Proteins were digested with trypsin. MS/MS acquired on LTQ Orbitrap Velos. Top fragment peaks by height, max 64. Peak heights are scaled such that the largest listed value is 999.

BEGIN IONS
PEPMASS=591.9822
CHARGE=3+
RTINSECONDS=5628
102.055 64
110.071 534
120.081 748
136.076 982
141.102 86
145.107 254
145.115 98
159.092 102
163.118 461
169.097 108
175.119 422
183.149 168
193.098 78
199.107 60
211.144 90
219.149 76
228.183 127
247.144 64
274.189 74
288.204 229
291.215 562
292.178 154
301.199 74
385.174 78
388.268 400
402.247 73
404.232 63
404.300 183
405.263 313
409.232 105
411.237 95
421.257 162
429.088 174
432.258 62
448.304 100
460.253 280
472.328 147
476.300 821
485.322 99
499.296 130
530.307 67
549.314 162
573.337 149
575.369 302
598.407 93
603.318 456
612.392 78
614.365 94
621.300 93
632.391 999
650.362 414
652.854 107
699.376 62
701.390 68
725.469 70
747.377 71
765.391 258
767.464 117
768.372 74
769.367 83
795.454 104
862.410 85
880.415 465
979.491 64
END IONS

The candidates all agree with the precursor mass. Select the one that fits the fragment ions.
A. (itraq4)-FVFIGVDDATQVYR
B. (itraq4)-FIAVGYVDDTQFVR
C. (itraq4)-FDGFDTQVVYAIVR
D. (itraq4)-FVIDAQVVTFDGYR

Option B.

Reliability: 0.99
Marked peaks: {"175.119": "y1", "274.189": "y2", "421.257": "y3", "549.314": "y4", "650.362": "y5", "765.391": "y6", "880.415": "y7", "979.491": "y8", "292.178": "b1", "405.263": "b2", "476.300": "b3", "575.369": "b4", "632.391": "b5", "795.454": "b6", "404.232": "y3-NH3", "747.377": "y6-H2O", "862.410": "y7-H2O", "448.304": "a3", "767.464": "a6", "219.149": "FV-CO internal", "247.144": "FV internal", "120.081": "imm(F)", "136.076": "imm(Y)"}
Apparently also in the isolation window: (itraq4)-DSLLQDGEFSMDLR (3+, m/z 590.62): y2 288.204, b3 460.253, b4 573.337, y5 621.300, y6 768.372